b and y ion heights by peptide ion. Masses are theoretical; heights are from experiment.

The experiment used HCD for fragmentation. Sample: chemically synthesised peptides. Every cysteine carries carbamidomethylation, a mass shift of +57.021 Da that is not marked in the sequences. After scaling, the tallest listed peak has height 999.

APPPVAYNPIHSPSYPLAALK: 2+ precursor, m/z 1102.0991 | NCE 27
147.11 30 y1
169.10 290 b2
260.20 50 y2
266.15 90 b3
331.23 100 y3
402.27 100 y4
462.27 100 b5
533.31 120 b6
612.41 260 y6
696.37 130 b7
754.42 30 y14 2+
775.47 30 y7
796.40 40 b15 2+
810.41 220 b8
835.95 20 y15 2+
844.93 10 b16 2+
871.47 40 y16 2+
901.47 80 b17 2+
907.47 20 b9
936.99 190 b18 2+
959.56 230 y9
969.53 30 y18 2+
972.50 260 b19 2+
1018.05 999 y19 2+
1020.55 90 b10
1029.05 130 b20 2+
1046.59 260 y10
1066.58 380 y20 2+
1157.61 160 b11
1183.65 120 y11
1244.64 130 b12
1296.73 20 y12
1393.78 270 y13
1428.73 20 b14
1507.83 110 y14
1591.79 100 b15
1670.89 80 y15
1741.93 40 y16
1801.93 20 b17
1841.00 10 y17
1872.96 20 b18
1938.05 80 y18
1944.00 20 b19

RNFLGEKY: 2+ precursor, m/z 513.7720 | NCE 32
182.08 250 y1
271.15 40 b2
310.18 150 y2
418.22 100 b3
423.24 20 b7 2+
496.24 40 y4
531.30 200 b4
588.33 330 b5
717.37 999 b6
845.46 150 b7

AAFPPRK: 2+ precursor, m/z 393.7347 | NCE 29
143.08 140 b2
147.11 20 y1
249.16 320 y4 2+
290.15 30 b3
303.21 30 y2
322.70 130 y5 2+
358.22 20 y6 2+
400.27 290 y3
497.32 999 y4
644.39 260 y5
715.42 30 y6

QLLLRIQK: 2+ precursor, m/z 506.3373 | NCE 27
147.11 240 y1
242.15 330 b2
275.17 80 y2
329.22 40 y5 2+
355.23 140 b3
369.26 10 b6 2+
385.77 130 y6 2+
388.26 70 y3
433.28 300 b7 2+
442.31 100 y7 2+
544.36 250 y4
624.42 60 b5
657.44 440 y5
737.50 80 b6
770.52 999 y6
865.56 180 b7
883.61 140 y7

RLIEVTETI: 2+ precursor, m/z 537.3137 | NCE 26
132.10 240 y1
233.15 519 y2
306.20 10 b5 2+
356.72 40 b6 2+
362.19 30 y3
383.28 40 b3
421.24 30 b7 2+
471.77 160 b8 2+
512.32 90 b4
611.39 310 b5
712.44 260 b6
841.48 999 b7
942.53 460 b8

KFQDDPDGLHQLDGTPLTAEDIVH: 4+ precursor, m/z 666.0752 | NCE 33
156.08 999 y1
255.15 310 y2
276.17 60 b2
342.17 20 y6 2+
368.23 60 y3
392.70 30 y7 2+
404.23 50 b3
483.26 160 y4
497.76 130 y9 2+
519.26 80 b4
577.27 90 b10 2+
612.30 260 y5
634.28 320 b5
641.30 270 b11 2+
660.32 40 b18 3+
683.34 260 y6
697.84 140 b12 2+
755.35 190 b13 2+
783.86 200 b14 2+
784.38 579 y7
834.39 450 b15 2+
846.36 70 b7
897.47 60 y8
903.38 30 b8
939.46 50 b17 2+
994.52 40 y9
1016.47 120 b9
1153.53 50 b10

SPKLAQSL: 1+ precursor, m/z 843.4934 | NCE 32
185.09 350 b2
313.19 779 b3
426.27 999 b4
497.31 799 b5
625.37 430 b6
659.41 180 y6
712.40 280 b7

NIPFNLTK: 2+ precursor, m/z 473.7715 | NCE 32
147.11 30 y1
228.13 160 b2
248.16 40 y2
360.21 320 y6 2+
361.24 40 y3
472.26 130 b4
475.29 110 y4
622.36 120 y5
719.41 999 y6

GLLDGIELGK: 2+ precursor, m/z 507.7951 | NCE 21
147.11 10 y1
171.11 380 b2
204.13 90 y2
284.20 260 b3
317.22 70 y3
399.22 140 b4
422.74 579 y8 2+
446.26 120 y4
456.25 20 b5
479.28 40 y9 2+
559.34 50 y5
569.33 40 b6
616.37 400 y6
698.37 40 b7
731.39 999 y7
811.46 40 b8
844.48 959 y8

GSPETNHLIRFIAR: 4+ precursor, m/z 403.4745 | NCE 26
145.06 130 b2
175.12 30 y1
246.16 20 y2
331.71 10 y5 2+
342.55 30 y8 3+
388.25 180 y6 2+
414.25 80 y10 3+
444.79 210 y7 2+
457.26 100 y11 3+
489.61 999 y12 3+
506.31 20 y4
513.32 70 y8 2+
570.34 70 y9 2+
620.87 500 y10 2+
685.39 400 y11 2+

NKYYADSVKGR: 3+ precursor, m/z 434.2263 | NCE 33
136.07 999 imm. Y
175.12 310 y1
180.62 50 y3 2+
230.16 50 y4 2+
232.14 360 y2
243.15 110 b2
273.67 310 y5 2+
331.19 60 y6 2+
360.24 849 y3
366.70 230 y7 2+
406.21 120 b3
448.24 410 y8 2+
459.30 190 y4
529.77 250 y9 2+
546.34 529 y5
569.27 50 b4
593.81 70 y10 2+
640.31 30 b5
661.36 500 y6
732.40 919 y7
895.46 300 y8

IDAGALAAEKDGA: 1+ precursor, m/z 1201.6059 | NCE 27
390.20 549 y4
428.21 539 b5
519.24 340 y5
541.30 220 b6
590.28 639 y6
612.34 320 b7
661.32 599 y7
683.37 310 b8
774.40 320 y8
812.41 410 b9
845.44 110 y9
902.46 150 y10
940.51 190 b10
973.49 949 y11
1055.54 999 b11
1112.56 220 b12

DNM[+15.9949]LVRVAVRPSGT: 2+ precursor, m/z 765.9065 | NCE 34
230.08 500 b2
361.17 874 y4
377.11 375 b3
517.27 250 y5
577.85 250 y11 2+
585.82 250 b10 2+
616.34 250 y6
687.38 624 y7
708.39 999 y13 2+
786.45 624 y8

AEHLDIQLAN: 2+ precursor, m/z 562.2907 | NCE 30
133.06 849 y1
204.10 420 y2
317.18 60 y3
338.15 110 b3
340.17 40 b6 2+
404.20 370 b7 2+
451.23 110 b4
460.75 130 b8 2+
496.26 10 b9 2+
566.26 280 b5
679.34 420 b6
786.44 20 y7
807.40 999 b7
920.48 420 b8
991.52 230 b9